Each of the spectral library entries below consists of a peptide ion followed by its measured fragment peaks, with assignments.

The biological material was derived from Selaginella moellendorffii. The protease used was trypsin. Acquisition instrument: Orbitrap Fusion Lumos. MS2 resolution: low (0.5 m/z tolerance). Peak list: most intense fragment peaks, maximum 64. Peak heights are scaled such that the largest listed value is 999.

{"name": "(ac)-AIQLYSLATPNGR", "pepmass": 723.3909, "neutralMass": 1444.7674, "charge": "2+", "peaks": [[355.38, 37, "b3+"], [443.45, 555, "y4+"], [444.46, 73, "y4+ isotope"], [468.49, 121, "b4+"], [544.48, 868, "y5+"], [545.46, 146, "y5+ isotope"], [585.08, 71], [597.51, 109, "y6-H2O+"], [598.47, 34], [601.73, 51], [610.69, 27], [615.54, 250, "y6+"], [616.62, 94, "y6+ isotope"], [617.61, 95], [618.69, 30], [631.54, 179, "b5+"], [632.49, 38, "b5+ isotope"], [681.57, 46], [682.67, 41], [697.14, 29], [700.49, 76, "b6-H2O+"], [701.45, 29], [702.59, 24], [705.83, 134], [706.71, 49], [710.58, 49, "y7-H2O+"], [711.70, 34], [713.71, 37], [714.77, 863, "precursor-H2O++"], [716.65, 44], [763.67, 67], [764.69, 46], [797.71, 60, "y8-H2O+"], [813.58, 398, "b7-H2O+"], [814.64, 105], [815.67, 123, "y8+"], [816.70, 31, "y8+ isotope"], [828.72, 49], [829.75, 144], [830.73, 39], [831.62, 137, "b7+"], [832.69, 32, "b7+ isotope"], [863.73, 24], [876.76, 24], [877.77, 27], [900.48, 29], [902.68, 999, "b8+"], [903.71, 321, "b8+ isotope"], [904.85, 31], [927.86, 26], [942.80, 36], [960.69, 56, "y9-H2O+"], [961.69, 37], [978.75, 93, "y9+"], [979.69, 35, "y9+ isotope"], [988.80, 24], [1003.08, 67], [1003.80, 615, "b9+"], [1004.79, 242, "b9+ isotope"], [1057.80, 78], [1086.88, 30], [1087.89, 39], [1201.91, 27, "y11-H2O+"], [1202.93, 37]]}
Confidence: 99%

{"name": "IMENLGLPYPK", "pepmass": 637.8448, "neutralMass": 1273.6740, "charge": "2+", "peaks": [[244.24, 71, "y2+"], [452.36, 81], [453.37, 65], [468.45, 135], [469.46, 73], [488.39, 65, "b4+"], [504.43, 437, "y4+"], [505.43, 83, "y4+ isotope"], [522.70, 70], [523.53, 452], [524.47, 289], [525.53, 66], [545.82, 74], [555.55, 124], [556.54, 124], [573.34, 68], [574.28, 67], [581.63, 75, "y10++"], [584.45, 86, "b5-NH3+"], [595.68, 57], [598.10, 110], [601.49, 235, "b5+"], [602.46, 73, "b5+ isotope"], [608.30, 661], [610.73, 98], [617.44, 150, "y5+"], [618.37, 66, "y5+ isotope"], [619.52, 999], [620.48, 707], [621.49, 186], [623.64, 56], [624.76, 76], [625.84, 76], [626.67, 81], [628.27, 267], [629.22, 313, "precursor-H2O++"], [654.54, 120], [655.64, 80], [674.58, 616, "y6+"], [675.59, 157, "y6+ isotope"], [718.62, 180], [719.62, 156], [720.63, 76], [754.58, 213, "b7-NH3+"], [755.55, 84, "b7-NH3+ isotope"], [771.58, 181, "b7+"], [787.69, 98, "y7+"], [805.65, 301], [806.61, 266], [807.64, 94], [834.25, 64], [901.71, 196, "y8+"], [902.75, 92, "y8+ isotope"], [918.76, 82], [919.73, 108], [920.70, 57], [982.68, 75], [983.71, 76], [989.75, 62], [990.78, 70], [1014.74, 110, "b9-NH3+"], [1030.77, 461, "y9+"], [1031.73, 398], [1032.74, 85]]}
Confidence: 99%